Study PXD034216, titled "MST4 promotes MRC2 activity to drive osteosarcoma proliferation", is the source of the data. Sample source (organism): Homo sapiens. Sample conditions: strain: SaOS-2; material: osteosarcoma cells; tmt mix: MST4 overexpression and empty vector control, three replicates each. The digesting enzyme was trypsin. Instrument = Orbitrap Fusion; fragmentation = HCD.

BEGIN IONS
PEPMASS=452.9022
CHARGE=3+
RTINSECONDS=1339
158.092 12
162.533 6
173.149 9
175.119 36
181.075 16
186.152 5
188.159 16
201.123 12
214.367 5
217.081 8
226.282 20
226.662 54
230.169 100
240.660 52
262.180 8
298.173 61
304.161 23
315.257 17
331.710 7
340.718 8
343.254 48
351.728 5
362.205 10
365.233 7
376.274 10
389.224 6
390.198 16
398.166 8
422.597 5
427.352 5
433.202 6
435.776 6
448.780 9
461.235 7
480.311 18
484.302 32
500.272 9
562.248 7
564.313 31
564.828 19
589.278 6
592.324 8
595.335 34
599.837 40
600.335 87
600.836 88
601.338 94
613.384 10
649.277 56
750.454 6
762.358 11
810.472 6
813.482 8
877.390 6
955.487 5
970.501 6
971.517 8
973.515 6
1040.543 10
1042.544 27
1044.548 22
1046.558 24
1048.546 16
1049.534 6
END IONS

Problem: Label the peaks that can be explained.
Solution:
ion	m/z
y1	175.119
y2	304.161
y3	433.202
y4	562.248
y5	649.277
y6	762.358
y7	877.390
b1	343.254
b2	480.311
b2(2+)	240.660
b3	595.335
b3(2+)	298.173
y1-NH3	158.092
b5-H2O(2+)	389.224
a1	315.257
intact tag	230.169

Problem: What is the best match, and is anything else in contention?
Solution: [+229.1629]-IHDISEEER
Estimated confidence: confident

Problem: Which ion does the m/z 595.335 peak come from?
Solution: m/z 595.335: b3, the first 3 residues (IHD), charge 1+.

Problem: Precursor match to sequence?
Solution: Since the calculated m/z is 452.9034, the error works out to -2.7 ppm.

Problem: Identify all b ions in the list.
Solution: b1, b2 and b3.

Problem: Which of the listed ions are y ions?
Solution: y1, y2, y3, y4, y5, y6 and y7.